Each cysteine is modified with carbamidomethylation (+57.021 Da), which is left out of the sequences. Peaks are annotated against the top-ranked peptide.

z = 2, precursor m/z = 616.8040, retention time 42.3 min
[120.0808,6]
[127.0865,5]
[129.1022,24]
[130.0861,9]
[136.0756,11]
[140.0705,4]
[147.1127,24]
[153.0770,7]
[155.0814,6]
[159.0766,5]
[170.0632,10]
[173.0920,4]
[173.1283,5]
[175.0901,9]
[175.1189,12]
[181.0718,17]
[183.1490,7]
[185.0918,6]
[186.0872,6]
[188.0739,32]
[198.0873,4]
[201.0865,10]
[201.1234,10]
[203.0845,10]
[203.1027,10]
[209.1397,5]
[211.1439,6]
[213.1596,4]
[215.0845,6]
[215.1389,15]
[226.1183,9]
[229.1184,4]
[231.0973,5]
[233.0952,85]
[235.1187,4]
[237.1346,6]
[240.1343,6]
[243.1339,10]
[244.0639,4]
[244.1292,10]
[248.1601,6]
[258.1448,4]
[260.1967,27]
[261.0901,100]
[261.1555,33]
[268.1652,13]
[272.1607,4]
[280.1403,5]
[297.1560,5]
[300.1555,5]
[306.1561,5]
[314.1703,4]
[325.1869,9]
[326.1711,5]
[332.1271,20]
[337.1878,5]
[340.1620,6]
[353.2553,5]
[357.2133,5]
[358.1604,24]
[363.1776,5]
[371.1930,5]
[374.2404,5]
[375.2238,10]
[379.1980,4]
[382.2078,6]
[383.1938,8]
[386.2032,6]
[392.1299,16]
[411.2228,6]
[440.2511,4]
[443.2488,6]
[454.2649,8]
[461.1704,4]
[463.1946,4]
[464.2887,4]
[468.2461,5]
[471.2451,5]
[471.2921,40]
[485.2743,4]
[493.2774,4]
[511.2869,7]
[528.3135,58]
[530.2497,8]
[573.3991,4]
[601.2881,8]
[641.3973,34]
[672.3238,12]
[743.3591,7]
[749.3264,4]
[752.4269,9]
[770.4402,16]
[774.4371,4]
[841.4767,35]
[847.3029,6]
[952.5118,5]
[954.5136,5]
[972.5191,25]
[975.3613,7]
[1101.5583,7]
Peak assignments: {"147.1127": "y1", "261.1555": "y2", "374.2404": "y3", "471.2921": "y4", "528.3135": "y5", "641.3973": "y6", "770.4402": "y7", "841.4767": "y8", "972.5191": "y9", "1101.5583": "y10", "261.0901": "b2", "392.1299": "b3", "129.1022": "y1-H2O", "130.0861": "y1-NH3", "244.1292": "y2-NH3", "357.2133": "y3-NH3", "454.2649": "y4-NH3", "511.2869": "y5-NH3", "752.4269": "y7-H2O", "954.5136": "y9-H2O", "233.0952": "a2", "127.0865": "internal GP-CO", "155.0814": "internal GP", "173.0920": "internal AE-CO", "175.0901": "internal MA-CO", "183.1490": "internal PL-CO", "201.0865": "internal AE", "203.0845": "internal MA", "211.1439": "internal PL", "215.1389": "internal EL-CO", "243.1339": "internal EL", "268.1652": "internal LGP", "300.1555": "internal ELG", "314.1703": "internal AEL", "325.1869": "internal PLN", "332.1271": "internal EMA", "371.1930": "internal AELG", "382.2078": "internal GPLN", "461.1704": "internal EMAE"}
Best hit: MEMAELGPLNK (99%)
Monoisotopic mass: 1231.5941 Da
Precursor error: -0.5 ppm
Explained intensity: 62%
Cleavages seen: 10 of 10
Protein: Tyrosine-protein kinase SYK (SYK, P43405)
Protein positions: 448-458
Organism: Homo sapiens
Neutral mass: 1231.593 Da

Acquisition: Organism of origin: Homo sapiens. Experimental condition: clinical group: histologically normal; time: adult; material: monocytes; extract: basic reversed-phase peptide fractionation; method: basic reversed-phase fractionation, LTQ Orbitrap Elite; fraction: 06. Precursor fragmentation: HCD.